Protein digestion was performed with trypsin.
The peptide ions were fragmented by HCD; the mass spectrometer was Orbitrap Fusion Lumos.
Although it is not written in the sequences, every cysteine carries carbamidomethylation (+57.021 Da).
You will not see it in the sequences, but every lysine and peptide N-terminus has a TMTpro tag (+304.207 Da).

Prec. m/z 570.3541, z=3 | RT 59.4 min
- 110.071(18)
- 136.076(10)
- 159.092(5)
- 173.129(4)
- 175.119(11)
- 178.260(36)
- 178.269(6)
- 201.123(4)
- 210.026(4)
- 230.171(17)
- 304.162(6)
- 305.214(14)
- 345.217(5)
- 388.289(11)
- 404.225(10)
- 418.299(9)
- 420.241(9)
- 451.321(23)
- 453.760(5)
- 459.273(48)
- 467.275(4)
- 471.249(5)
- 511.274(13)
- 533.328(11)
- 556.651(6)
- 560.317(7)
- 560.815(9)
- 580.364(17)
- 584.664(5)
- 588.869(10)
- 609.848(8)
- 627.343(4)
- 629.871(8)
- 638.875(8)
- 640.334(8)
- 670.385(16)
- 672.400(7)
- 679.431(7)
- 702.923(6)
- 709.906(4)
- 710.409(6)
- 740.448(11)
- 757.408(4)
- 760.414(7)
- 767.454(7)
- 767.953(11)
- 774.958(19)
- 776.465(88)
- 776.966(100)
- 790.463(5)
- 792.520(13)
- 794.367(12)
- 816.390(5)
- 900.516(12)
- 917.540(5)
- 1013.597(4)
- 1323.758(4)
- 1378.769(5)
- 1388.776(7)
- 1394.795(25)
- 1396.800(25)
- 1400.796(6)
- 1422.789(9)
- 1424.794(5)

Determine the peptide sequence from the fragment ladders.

Taking the precursor at m/z 570.3541 with its charge of 3+, we get a neutral mass of 1708.040 Da.

y ladder from the C-terminus, baseline water + proton = 19.018:
y1 451.321: +432.303 = K(+304.21)
y2 580.364: +129.043 = E
y3 679.431: +99.067 = V
y4 792.520: +113.089 = L/I
Delta mass, final y ion to intact peptide (MH+): 916.53 = unidentified residues

We read the b series from the N-terminus, starting from a proton (1.007):
b1 418.299: +417.292 = L/I with the terminal +304.21
b2 533.328: +115.029 = D
b ion 917.540: +384.212 = unidentified residues

Together the steps give LD(384.212 Da)LVEK, with each open stretch written as its mass. Leu and Ile weigh the same, so both are written L.

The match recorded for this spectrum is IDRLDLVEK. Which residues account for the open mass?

RLD accounts for the 384.212 gap (calc. 384.212).
Its calculated mass is 1708.038 Da, and the precursor gives 1708.040.

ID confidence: 99%
Interpreted peaks:
whole tag	305.21
b3^2+	345.22
b1	418.30
y1	451.32
b5^2+	459.27
b2	533.33
y2	580.36
y7^2+	588.87
b8^2+	629.87
b3-NH3	672.40
y3	679.43
y4	792.52
b5-NH3	900.52
b5	917.54
b6-NH3	1013.60